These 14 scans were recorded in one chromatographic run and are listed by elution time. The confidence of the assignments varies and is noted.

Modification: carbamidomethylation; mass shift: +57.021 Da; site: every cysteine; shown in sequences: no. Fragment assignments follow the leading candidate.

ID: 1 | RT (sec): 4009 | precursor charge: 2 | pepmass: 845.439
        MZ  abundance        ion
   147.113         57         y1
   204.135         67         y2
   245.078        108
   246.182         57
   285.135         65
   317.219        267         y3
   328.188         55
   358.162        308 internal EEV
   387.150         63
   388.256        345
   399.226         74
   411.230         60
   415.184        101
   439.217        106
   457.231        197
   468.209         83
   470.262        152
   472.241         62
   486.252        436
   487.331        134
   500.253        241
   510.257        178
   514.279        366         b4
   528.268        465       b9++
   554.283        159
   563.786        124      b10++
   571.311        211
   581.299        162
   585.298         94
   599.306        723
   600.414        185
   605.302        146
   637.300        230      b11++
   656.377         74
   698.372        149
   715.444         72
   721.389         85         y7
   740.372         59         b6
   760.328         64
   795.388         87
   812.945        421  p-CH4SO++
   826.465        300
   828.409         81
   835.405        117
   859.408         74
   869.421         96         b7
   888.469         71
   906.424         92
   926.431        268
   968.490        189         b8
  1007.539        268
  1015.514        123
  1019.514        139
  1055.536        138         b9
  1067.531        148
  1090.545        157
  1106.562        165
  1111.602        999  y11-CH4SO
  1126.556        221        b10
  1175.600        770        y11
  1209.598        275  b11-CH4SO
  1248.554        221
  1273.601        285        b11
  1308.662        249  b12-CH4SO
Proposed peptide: KTFHPEEVSAM(+15.99)VLGK at M+1
Chance of being right: 99%
Chemical formula: C75H121N19O23S
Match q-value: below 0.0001
Protein: Heat shock protein 70, putative (BN1205_021100, A0A0F7V4M1)
Position in protein: 113-127
Organism: Toxoplasma gondii
Observed mass: 1688.863 Da (M+1 peak)
Residues the ladder does not order: K1-H4, P5-E6

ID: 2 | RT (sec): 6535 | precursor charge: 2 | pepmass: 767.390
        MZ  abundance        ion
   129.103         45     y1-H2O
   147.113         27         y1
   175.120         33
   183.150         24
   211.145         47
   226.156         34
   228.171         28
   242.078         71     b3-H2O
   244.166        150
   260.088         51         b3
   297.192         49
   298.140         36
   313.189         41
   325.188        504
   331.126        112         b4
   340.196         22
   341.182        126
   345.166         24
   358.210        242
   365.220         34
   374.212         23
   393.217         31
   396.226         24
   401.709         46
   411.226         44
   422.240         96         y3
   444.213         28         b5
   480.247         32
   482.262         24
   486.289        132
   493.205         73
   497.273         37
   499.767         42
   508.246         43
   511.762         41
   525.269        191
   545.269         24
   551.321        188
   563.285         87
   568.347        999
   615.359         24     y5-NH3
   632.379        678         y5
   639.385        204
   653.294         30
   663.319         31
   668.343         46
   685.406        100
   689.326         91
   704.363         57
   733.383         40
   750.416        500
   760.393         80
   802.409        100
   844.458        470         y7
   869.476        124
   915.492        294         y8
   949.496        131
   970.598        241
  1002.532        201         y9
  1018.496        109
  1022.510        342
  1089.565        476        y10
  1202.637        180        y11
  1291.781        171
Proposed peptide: DSGALSSAPDPLFQK at M+1
Chance of being right: 99%
Chemical formula: C67H105N17O24
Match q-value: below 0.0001
Protein: Cullin family protein (BN1205_083170, B9QE00)
Position in protein: 474-488
Organism: Toxoplasma gondii
Observed mass: 1532.765 Da (M+1 peak)
Residues the ladder does not order: D1-G3, P9-D10, P11-L12, F13-Q14

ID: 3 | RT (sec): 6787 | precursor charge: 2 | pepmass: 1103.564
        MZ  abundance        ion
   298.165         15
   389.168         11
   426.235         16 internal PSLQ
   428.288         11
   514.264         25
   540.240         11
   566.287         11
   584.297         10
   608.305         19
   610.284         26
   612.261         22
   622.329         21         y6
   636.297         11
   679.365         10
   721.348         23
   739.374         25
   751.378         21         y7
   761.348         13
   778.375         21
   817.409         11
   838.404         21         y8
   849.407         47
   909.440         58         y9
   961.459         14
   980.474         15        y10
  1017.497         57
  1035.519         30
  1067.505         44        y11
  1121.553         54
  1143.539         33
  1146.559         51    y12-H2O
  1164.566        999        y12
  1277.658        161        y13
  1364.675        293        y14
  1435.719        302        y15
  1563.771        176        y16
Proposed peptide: AVSSPSLQASLPSAASEGAGVYR at M+1
Chance of being right: 99%
Chemical formula: C94H153N27O34
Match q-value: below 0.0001
Protein: Peptidyl-prolyl cis-trans isomerase (BN1205_017840, B9PHW7)
Position in protein: 13-35
Organism: Toxoplasma gondii
Observed mass: 2205.113 Da (M+1 peak)
Residues the ladder does not order: A1-L7, G18-R23

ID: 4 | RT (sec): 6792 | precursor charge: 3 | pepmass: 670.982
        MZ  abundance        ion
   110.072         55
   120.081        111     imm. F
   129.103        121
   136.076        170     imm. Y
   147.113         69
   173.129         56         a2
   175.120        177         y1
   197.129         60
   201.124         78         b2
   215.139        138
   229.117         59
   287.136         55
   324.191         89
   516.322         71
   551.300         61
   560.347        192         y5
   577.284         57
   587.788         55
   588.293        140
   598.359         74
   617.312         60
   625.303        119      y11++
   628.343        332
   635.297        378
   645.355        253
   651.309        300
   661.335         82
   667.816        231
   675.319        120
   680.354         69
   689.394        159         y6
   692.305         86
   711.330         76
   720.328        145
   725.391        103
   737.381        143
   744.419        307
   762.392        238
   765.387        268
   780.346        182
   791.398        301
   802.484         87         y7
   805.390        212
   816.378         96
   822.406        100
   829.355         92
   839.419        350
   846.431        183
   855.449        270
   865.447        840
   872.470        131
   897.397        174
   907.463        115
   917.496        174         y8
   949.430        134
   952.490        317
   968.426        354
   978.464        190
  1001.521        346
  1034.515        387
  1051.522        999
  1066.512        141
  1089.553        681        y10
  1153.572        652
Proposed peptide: LSFSYYCGDDLETGVKR at M+1
Chance of being right: 99%
Chemical formula: C88H132N22O30S
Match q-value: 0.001
Protein: Aminotransferase, putative (BN1205_062670, B9PWE5)
Position in protein: 375-391
Organism: Toxoplasma gondii
Observed mass: 2009.924 Da (M+1 peak)
Residues the ladder does not order: L1-S2, F3-Y6, G8-D9, T13-K16

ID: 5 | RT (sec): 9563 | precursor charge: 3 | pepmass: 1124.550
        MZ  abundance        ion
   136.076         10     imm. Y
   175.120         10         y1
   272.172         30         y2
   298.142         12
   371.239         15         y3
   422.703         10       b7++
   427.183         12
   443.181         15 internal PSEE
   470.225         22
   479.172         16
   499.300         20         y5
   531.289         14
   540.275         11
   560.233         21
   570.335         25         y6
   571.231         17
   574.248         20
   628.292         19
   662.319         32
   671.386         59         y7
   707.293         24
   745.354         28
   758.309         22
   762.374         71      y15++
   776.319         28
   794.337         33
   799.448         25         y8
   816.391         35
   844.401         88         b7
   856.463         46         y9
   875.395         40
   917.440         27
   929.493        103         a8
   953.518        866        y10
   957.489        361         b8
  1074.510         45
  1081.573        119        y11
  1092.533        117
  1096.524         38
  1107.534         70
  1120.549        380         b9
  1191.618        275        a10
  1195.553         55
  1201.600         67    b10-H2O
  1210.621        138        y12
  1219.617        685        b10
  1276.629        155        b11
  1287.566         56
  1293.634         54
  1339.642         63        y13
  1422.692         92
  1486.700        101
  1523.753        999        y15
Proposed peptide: ERGDICLLYVGPTVDASPSEEQPGQTAGAVPR at M+2
Chance of being right: 99%
Chemical formula: C143H229N41O51S
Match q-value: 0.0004
Protein: Diphthamide biosynthesis protein (BN1205_070480, B9QLS6)
Position in protein: 801-832
Organism: Toxoplasma gondii
Observed mass: 3370.628 Da (M+2 peak)
Residues the ladder does not order: E1-L7, P12-S17, P18-S19, G28-A29

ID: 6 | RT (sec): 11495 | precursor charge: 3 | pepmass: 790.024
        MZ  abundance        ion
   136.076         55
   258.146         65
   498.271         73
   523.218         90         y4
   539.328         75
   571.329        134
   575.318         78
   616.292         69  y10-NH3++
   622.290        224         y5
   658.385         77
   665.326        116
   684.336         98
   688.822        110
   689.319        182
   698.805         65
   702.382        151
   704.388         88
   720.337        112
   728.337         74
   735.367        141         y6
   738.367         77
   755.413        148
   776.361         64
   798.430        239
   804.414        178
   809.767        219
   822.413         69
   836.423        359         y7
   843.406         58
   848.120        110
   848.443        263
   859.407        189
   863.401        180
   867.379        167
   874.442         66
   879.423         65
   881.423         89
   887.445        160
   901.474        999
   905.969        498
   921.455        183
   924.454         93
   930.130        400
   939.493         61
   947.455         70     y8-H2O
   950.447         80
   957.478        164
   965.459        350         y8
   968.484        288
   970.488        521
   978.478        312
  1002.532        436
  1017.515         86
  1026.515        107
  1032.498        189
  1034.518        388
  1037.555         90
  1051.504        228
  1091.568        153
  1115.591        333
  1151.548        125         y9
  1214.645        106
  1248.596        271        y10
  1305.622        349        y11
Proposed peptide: AECSVNCQLGPWETIVDCTK at M+1
Chance of being right: 85%
Other candidates: other (prob. 15%)
Chemical formula: C98H155N27O35S3
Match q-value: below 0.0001
Protein: Tsp1 domain TSP12 (Precursor),related protein (BN1205_109500, V5BDH0)
Position in protein: 657-676
Organism: Toxoplasma gondii
Observed mass: 2367.050 Da (M+1 peak)
Residues the ladder does not order: A1-L9, D17-K20

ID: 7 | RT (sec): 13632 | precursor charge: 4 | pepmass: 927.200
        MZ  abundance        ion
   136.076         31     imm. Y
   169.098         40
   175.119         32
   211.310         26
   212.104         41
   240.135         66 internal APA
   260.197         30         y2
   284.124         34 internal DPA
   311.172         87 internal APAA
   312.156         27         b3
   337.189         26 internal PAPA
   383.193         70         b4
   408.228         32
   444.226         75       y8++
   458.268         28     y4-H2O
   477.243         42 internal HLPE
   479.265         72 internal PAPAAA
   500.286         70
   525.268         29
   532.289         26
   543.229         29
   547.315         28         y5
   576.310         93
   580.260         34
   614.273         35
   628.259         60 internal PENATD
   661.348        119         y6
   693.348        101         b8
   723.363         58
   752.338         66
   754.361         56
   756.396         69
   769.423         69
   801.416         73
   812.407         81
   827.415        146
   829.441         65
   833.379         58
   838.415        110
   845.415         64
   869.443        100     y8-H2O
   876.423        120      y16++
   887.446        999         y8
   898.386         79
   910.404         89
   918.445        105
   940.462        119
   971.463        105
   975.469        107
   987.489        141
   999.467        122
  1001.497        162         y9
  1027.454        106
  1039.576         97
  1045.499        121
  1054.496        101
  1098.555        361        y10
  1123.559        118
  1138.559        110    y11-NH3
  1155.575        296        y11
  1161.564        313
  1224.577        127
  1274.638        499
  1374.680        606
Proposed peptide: VDPAPAAAPESEYEYLLHLPEQEGPNPENATDLK at M+1
Chance of being right: 90%
Chemical formula: C164H246N40O58
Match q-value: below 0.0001
Observed mass: 3704.771 Da (M+1 peak)
Residues the ladder does not order: V1-P3, P5-A8, P9-H18, L19-E23, P27-E28, A30-D32, L33-K34

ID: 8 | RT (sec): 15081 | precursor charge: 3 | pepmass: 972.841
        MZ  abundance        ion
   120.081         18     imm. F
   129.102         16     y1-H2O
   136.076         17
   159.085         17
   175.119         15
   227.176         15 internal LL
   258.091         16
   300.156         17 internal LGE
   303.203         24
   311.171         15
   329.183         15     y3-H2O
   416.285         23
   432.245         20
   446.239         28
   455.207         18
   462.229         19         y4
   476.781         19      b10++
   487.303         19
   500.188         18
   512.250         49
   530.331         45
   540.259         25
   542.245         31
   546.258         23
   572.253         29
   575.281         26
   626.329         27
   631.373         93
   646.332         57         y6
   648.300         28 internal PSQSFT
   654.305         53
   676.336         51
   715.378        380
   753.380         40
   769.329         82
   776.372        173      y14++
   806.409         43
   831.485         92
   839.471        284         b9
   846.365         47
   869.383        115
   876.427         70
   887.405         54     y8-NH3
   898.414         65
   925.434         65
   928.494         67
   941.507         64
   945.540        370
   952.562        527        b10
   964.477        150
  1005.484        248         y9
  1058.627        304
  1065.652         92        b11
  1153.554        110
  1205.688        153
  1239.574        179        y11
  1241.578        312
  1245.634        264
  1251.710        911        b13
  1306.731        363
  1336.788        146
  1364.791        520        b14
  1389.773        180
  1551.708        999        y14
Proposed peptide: RLVVEGGGALLGELPSQSFTEELADEAK at M+1
Chance of being right: 90%
Chemical formula: C127H207N33O45
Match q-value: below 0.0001
Protein: RNA cytidine acetyltransferase (BN1205_071125, V4YZY2)
Position in protein: 1114-1141
Organism: Toxoplasma gondii
Observed mass: 2915.501 Da (M+1 peak)
Residues the ladder does not order: R1-A9, G12-E13, P15-Q17, S18-F19, T20-E22, L23-A24, D25-K28

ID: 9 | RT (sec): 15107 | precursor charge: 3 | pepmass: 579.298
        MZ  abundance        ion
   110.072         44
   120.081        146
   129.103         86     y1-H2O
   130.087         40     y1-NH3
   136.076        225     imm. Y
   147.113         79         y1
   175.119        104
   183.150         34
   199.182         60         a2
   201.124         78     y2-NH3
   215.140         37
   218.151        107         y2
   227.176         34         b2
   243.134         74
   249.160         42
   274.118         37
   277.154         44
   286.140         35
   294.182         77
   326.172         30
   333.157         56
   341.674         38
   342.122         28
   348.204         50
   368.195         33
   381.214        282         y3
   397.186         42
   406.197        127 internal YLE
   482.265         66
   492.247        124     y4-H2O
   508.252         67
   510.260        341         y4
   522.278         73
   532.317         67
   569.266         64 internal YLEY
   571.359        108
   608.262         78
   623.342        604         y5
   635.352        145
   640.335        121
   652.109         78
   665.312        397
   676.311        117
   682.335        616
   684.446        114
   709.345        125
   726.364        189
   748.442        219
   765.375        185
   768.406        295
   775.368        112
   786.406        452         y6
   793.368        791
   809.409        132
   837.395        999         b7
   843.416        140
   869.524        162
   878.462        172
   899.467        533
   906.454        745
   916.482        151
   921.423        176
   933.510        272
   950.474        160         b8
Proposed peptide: LLETIDQLYLEYAK and an aluminium ion in place of three protons (+23.958 Da), position not fixed by the fragments
Chance of being right: 90%
Protein: Alpha-actinin-1 (ACTN1, P12814)
Position in protein: 503-516
Organism: Homo sapiens
Observed mass: 1734.872 Da

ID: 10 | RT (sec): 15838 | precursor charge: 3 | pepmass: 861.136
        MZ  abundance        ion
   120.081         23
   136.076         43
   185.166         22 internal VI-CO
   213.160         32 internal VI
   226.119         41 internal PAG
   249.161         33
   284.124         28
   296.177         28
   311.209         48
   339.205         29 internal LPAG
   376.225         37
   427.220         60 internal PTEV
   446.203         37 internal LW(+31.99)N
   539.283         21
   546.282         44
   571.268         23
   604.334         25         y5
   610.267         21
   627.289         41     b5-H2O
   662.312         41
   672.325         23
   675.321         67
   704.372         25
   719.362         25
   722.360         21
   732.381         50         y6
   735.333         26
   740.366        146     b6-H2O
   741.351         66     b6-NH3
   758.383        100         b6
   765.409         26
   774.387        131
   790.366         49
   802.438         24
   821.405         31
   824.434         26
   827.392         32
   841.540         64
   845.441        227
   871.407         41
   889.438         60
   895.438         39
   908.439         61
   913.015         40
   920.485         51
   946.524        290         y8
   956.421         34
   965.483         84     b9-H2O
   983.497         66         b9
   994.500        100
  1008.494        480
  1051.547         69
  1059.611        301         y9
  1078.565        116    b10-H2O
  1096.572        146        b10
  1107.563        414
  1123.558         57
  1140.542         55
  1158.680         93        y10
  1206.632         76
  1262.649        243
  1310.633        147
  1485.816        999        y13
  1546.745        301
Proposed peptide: QALW(+31.99)NLPAGLPTEVITLQEEAKK
Chance of being right: 35%
Other candidates: other (prob. 65%)
Observed mass: 2580.386 Da

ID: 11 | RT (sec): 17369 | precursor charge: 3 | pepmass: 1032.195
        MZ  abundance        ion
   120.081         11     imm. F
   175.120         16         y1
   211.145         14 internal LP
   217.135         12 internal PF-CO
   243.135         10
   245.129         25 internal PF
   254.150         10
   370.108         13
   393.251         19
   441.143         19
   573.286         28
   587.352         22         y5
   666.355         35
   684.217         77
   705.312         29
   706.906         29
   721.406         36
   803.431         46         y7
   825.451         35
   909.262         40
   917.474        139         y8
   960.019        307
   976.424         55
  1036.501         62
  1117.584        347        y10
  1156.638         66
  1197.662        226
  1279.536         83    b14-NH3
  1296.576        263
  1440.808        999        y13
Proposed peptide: QHASEEGATAGDAAPFLPLISLNSEEAVLR at M+1
Chance of being right: 60%
Other candidates: other (prob. 40%)
Observed mass: 3093.563 Da (M+1 peak)

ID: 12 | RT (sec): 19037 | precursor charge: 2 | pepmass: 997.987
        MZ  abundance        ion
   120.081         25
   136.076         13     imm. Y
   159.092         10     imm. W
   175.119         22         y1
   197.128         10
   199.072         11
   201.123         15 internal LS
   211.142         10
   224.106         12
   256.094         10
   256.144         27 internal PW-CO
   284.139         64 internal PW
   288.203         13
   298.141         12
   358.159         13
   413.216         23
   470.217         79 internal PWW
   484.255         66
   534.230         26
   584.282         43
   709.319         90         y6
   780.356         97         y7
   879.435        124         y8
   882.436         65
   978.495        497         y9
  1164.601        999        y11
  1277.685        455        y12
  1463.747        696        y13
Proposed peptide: MDPWWLSVVVAGYQGER at M+2
Chance of being right: 99%
Chemical formula: C92H133N23O25S
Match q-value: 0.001
Protein: Proteasome subunit beta (TGRH88_032710, A0A7J6K7P3)
Position in protein: 130-146
Organism: Toxoplasma gondii
Observed mass: 1993.959 Da (M+2 peak)
Residues the ladder does not order: M1-W4, S7-V8, G12-E16

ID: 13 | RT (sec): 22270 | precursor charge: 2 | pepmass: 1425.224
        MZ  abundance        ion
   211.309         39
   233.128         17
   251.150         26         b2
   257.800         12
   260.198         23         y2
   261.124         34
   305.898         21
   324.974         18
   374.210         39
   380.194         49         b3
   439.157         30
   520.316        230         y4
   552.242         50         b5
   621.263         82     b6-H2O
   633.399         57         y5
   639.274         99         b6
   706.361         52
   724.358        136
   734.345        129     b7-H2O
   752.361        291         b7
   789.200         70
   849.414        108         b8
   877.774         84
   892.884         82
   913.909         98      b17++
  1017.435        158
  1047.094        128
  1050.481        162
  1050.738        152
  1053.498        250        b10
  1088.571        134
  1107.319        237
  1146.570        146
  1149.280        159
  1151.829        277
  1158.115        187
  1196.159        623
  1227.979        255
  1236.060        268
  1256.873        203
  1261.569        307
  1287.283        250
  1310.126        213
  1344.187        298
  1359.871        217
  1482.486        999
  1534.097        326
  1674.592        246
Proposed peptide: LHEGDSLPGFPSPDTFEYLILPYLK at M+1
Chance of being right: 90%
Chemical formula: C136H198N28O39
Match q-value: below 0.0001
Protein: Dynamin-like protein, putative (BN1205_058930, B9Q341)
Position in protein: 438-462
Organism: Toxoplasma gondii
Observed mass: 2848.433 Da (M+1 peak)
Residues the ladder does not order: L1-H2, G4-D5, G9-F10, P11-E17, Y18-I20, P22-Y23, L24-K25

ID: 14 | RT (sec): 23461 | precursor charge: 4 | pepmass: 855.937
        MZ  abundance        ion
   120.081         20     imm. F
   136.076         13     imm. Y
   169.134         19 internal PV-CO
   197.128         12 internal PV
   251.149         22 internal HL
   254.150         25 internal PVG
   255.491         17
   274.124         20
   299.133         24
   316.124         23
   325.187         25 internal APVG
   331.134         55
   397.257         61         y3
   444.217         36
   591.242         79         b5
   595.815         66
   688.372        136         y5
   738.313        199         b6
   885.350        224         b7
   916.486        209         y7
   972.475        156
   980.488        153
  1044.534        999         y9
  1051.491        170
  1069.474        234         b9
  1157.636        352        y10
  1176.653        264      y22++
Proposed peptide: VAM(+31.99)QEFM(+15.99)IAPVGASTIQEAIQIGAEVYQHLK
Chance of being right: 35%
Other candidates: other (prob. 65%)
Observed mass: 3419.719 Da

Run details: The study covers Homo sapiens and Toxoplasma gondii RH. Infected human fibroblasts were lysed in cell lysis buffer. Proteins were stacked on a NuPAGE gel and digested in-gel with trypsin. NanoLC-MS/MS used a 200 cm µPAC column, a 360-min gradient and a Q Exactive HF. The digestion used trypsin. The instrument in this experiment was Q Exactive HF.